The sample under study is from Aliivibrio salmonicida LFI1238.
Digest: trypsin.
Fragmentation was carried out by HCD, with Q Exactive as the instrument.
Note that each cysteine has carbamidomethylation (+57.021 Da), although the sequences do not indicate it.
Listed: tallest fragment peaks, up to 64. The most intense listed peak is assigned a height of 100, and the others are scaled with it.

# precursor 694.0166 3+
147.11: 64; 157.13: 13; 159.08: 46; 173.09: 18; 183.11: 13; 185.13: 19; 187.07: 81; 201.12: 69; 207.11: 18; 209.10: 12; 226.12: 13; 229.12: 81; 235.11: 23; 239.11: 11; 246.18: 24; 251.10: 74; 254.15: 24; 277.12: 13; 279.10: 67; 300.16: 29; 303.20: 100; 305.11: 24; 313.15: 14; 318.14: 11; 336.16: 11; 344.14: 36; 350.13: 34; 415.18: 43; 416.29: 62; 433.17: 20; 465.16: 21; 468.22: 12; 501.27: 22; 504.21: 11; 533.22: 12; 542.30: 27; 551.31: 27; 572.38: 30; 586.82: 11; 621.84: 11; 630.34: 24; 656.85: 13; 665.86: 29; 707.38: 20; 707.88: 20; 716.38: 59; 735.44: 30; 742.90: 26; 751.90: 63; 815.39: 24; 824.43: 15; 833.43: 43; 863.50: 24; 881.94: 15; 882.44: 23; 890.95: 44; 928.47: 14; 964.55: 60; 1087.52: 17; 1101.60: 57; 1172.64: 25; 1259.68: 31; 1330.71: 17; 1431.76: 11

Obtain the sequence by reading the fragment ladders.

From precursor m/z 694.0166 and charge 3+, the neutral mass comes to 2079.028 Da.

y ladder (C-terminus first), start = water + proton (19.018):
y1 147.11: +128.09 = K
y2 246.18: +99.07 = V
y3 303.20: +57.02 = G
y4 416.29: +113.09 = L/I
y(n) 572.38: +156.09 = a mass that would fit R, or G + V
y(n) 735.44: +163.06 = Y
y(n) 863.50: +128.06 = Q
y(n) 964.55: +101.05 = T
y(n) 1101.60: +137.05 = H
y(n) 1172.64: +71.04 = A
y(n) 1259.68: +87.04 = S
y(n) 1330.71: +71.03 = A
y(n) 1431.76: +101.05 = T
MH+ - last y ion: 648.28 = a gap that this step does not resolve

From a start of one proton (1.007), the b ions read from the N-terminal end:
b(n) 187.07: +186.06 = a mass that would fit W, or A + D, or E + G
b(n) 300.16: +113.09 = L/I
b(n) 415.18: +115.02 = D

Given the precursor mass, the b ion at 415.18 and the y ion at 1431.76 break bonds that are 234.10 apart: a mass that would fit A + Y, or F + S, or H + P

Partial sequence: [gap 186.06]LD[gap 234.10]TASAHTQY[gap 156.09]LGVK. Each L may be isoleucine.

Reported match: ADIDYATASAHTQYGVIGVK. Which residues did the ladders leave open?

186.06 = AD (calculated 186.064)
234.10 = YA (calculated 234.100)
156.09 = GV (calculated 156.090)
Its calculated mass is 2079.027 Da, and the precursor gives 2079.028.

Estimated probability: 0.99
Peak labels:
147.11	y1
159.08	a2
173.09	internal-AT
187.07	b2
201.12	internal-DI-CO
207.11	internal-YA-CO
209.10	internal-AH
229.12	internal-DI
235.11	internal-YA
239.11	internal-HT
246.18	y2
251.10	internal-DY-CO
279.10	internal-DY
300.16	b3
303.20	y3
318.14	internal-YAT-H2O
336.16	internal-YAT
344.14	internal-DID
350.13	internal-DYA
415.18	b4
416.29	y4
542.30	y10-H2O²⁺
551.31	y10²⁺
572.38	y6
586.82	y11²⁺
630.34	y12²⁺
656.85	y13-H2O²⁺
665.86	y13²⁺
707.38	y14-H2O²⁺
707.88	y14-H2O²⁺ isotope
716.38	y14²⁺
735.44	y7
742.90	y15-H2O²⁺
751.90	y15²⁺
824.43	y16-H2O²⁺
833.43	y16²⁺
863.50	y8
881.94	y17-H2O²⁺
882.44	y17-NH3²⁺
890.95	y17²⁺
964.55	y9
1101.60	y10
1172.64	y11
1259.68	y12
1330.71	y13
1431.76	y14